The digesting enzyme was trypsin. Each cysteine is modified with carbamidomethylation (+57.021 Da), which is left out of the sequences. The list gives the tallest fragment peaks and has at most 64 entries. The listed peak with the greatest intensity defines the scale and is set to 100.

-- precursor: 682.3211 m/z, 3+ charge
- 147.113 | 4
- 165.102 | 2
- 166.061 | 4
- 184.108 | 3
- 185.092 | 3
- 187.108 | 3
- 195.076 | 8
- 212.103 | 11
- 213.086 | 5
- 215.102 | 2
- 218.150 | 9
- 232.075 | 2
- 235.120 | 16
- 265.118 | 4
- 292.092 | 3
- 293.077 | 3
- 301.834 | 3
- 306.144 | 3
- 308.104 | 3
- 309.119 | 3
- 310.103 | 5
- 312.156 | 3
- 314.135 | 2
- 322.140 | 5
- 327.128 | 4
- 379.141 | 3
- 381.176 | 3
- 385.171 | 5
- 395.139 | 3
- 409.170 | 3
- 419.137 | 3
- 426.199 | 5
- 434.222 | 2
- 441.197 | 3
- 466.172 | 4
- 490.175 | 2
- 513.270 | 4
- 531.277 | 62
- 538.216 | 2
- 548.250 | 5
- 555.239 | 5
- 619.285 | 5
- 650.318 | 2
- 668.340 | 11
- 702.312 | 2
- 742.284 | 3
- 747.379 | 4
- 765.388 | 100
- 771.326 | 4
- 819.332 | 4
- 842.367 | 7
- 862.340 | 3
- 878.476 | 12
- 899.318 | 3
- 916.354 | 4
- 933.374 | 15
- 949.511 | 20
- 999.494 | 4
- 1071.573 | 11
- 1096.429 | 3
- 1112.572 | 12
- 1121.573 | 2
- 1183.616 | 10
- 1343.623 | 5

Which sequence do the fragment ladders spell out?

Precursor (3+) at m/z 682.3211: neutral mass 2043.941 Da.

For the y series, read from the C-terminus and start from water plus a proton (19.018):
y1 147.113: +128.095 = K
y2 218.150: +71.037 = A
y4 434.222: +216.072 = a gap (could be D + T, or E + S, in either order)
y5 531.277: +97.055 = P
y6 668.340: +137.063 = H
y7 765.388: +97.048 = P
y8 878.476: +113.088 = L/I
y9 949.511: +71.035 = A
y10 1112.572: +163.061 = Y
y11 1183.616: +71.044 = A
MH+ exceeds the last y ion by 861.33, corresponding to a stretch that the mass alone does not identify

Starting from a proton (1.007), the b series reads from the N-terminus:
b2 212.103: +211.096 = a gap (could be N + P, in either order)
b3 327.128: +115.025 = D
b4 426.199: +99.071 = V
b5 555.239: +129.040 = E
b6 702.312: +147.073 = F
b7 862.340: +160.028 = C(+57.02)
b8 933.374: +71.034 = A
b9 1096.429: +163.055 = Y

The steps fix [211.096]DVEFCAYALPHP[216.072]AK, where a mass stands for residues that they leave open. I and L are not distinguished.

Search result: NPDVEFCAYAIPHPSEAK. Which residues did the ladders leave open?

NP accounts for the 211.096 gap (calc. 211.096).
SE accounts for the 216.072 gap (calc. 216.075).
Total: 2043.936 Da calculated, 2043.941 Da from the precursor.

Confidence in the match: 99%
Peak assignments:
  765.388 y7
  531.277 y5
  949.511 y9
  235.120 PH internal
  933.374 b8
  878.476 y8
  1112.572 y10
  668.340 y6
  212.103 b2
  1183.616 y11
  218.150 y2
  195.076 b2-NH3
  310.103 b3-NH3
  385.171 PSEA internal
  619.285 PHPSEA internal
  555.239 b5
  213.086 PD internal
  426.199 b4
  1343.623 y12
  916.354 b8-NH3
  466.172 CAYA internal
  747.379 y7-H2O
  147.113 y1
  327.128 b3
  513.270 y5-H2O
  187.108 DV-CO internal
  409.170 b4-NH3
  1096.429 b9
  441.197 PDVE internal
  395.139 CAY internal
  312.156 PDV internal
  309.119 b3-H2O
  185.092 PS internal
  862.340 b7
  379.141 FCA internal
  306.144 AYA internal
  308.104 FC internal
  184.108 a2
  702.312 b6
  650.318 y6-H2O
  215.102 DV internal
  434.222 y4
  232.075 CA internal
  314.135 PSE internal
  538.216 b5-NH3